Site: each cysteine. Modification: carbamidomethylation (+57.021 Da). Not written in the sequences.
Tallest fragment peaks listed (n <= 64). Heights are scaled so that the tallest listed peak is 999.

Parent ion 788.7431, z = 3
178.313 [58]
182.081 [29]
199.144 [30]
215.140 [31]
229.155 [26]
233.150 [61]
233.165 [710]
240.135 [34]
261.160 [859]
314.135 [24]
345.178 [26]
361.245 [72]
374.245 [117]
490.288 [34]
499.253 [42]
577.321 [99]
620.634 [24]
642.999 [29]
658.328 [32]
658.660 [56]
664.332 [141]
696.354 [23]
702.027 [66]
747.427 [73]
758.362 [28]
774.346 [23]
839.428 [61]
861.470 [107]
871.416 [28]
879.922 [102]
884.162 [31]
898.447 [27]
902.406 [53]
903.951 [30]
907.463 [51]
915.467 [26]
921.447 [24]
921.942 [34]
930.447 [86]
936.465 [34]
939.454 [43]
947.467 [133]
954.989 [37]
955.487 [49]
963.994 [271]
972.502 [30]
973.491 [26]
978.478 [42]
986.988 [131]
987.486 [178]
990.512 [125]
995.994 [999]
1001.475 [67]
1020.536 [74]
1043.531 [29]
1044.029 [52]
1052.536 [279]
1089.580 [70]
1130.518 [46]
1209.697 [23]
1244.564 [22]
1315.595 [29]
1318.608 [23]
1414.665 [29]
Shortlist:
1) FILPSEGKM[+15.9949]QQVENGLSEKTL (confidence 99%)
PTMs: oxidation on M9 | Theoretical neutral mass: 2363.2043 Da | Precursor error: +1.4 ppm | Share of listed intensity explained: 80% | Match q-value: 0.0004 | Protein match: Plasma serine protease inhibitor (SERPINA5, P05154) | Organism: Homo sapiens
Marked peaks:
| m/z | ion |
|---|---|
| 995.994 | y18^2 |
| 261.160 | b2 |
| 233.165 | a2 |
| 1052.536 | y19^2 |
| 963.994 | y18-CH4SO^2 |
| 987.486 | y18-NH3^2 |
| 664.332 | y18^3 |
| 947.467 | y17^2 |
| 986.988 | y18-H2O^2 |
| 990.512 | y9 |
| 374.245 | b3 |
| 861.470 | y8 |
| 577.321 | y5 |
| 1020.536 | y19-CH4SO^2 |
| 747.427 | y7 |
| 361.245 | y3 |
| 1089.580 | y10 |
| 702.027 | y19^3 |
| 839.428 | y15^2 |
| 233.150 | y2 |
| 1044.029 | y19-NH3^2 |
| 499.253 | PSEGK internal |
| 490.288 | y4 |
| 215.140 | y2-H2O |
| 903.951 | y16^2 |
| 972.502 | y9-H2O |
| 1043.531 | y19-H2O^2 |
| 915.467 | y17-CH4SO^2 |
| 973.491 | y9-NH3 |
| 345.178 | SEK internal |
| 314.135 | PSE internal |

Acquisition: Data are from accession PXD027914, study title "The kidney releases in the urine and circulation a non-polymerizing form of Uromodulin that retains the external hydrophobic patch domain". This sample is of Homo sapiens origin. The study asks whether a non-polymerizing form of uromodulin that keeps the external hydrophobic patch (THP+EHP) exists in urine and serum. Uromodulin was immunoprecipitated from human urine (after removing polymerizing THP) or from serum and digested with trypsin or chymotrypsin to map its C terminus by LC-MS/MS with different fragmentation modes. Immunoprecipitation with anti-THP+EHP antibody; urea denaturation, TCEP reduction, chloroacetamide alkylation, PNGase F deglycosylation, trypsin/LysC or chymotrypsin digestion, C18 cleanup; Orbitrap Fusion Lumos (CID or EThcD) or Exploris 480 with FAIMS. Sample details: method: Orbitrap Fusion Lumos, chymotrypsin digest, EThcD. Proteolytic enzyme: chymotrypsin. Precursors were fragmented using HCD.